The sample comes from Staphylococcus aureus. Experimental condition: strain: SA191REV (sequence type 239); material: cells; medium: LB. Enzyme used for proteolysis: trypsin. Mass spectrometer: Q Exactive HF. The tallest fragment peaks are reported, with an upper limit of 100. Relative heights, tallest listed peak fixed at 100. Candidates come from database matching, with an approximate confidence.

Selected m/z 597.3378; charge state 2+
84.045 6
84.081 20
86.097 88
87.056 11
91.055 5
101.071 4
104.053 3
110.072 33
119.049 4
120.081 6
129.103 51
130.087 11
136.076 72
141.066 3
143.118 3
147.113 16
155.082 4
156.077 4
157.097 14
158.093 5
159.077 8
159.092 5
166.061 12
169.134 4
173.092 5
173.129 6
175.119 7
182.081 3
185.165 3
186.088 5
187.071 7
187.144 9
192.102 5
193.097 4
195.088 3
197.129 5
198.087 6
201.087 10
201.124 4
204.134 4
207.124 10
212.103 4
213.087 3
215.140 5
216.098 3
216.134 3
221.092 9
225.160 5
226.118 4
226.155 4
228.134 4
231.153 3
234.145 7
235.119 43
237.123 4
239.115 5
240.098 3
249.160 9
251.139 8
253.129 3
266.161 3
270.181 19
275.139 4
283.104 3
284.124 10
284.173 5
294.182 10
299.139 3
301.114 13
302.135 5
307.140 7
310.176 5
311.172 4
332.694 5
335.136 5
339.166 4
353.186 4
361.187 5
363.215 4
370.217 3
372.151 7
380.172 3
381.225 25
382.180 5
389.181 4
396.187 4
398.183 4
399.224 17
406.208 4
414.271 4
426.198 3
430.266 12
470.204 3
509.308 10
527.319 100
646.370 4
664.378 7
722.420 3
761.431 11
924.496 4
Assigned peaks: y1 at 147.113, y2 at 234.145, y4 at 430.266, y5 at 527.319, y6 at 664.378, y6 2+ at 332.694, y7 at 761.431, y8 at 924.496, b2 at 157.097, b3 at 270.181, y1-NH3 at 130.087, y2-H2O at 216.134, y5-H2O at 509.308, y6-H2O at 646.370, a2 at 129.103, internal PV-CO at 169.134, internal PV at 197.129, internal PH-CO at 207.124, internal PH at 235.119, internal PPV at 294.182, internal YPH at 398.183, imm(K-NH3) at 84.081, imm(L/I) at 86.097, imm(H) at 110.072, imm(Y) at 136.076
Peptide matches:
  GVIYPHPPVSK (prob. 0.99)
Molecular formula: C57H88N14O14
Mass error: +0.5 ppm
Cleavages seen: 8 of 10
Observed mass: 1192.661 Da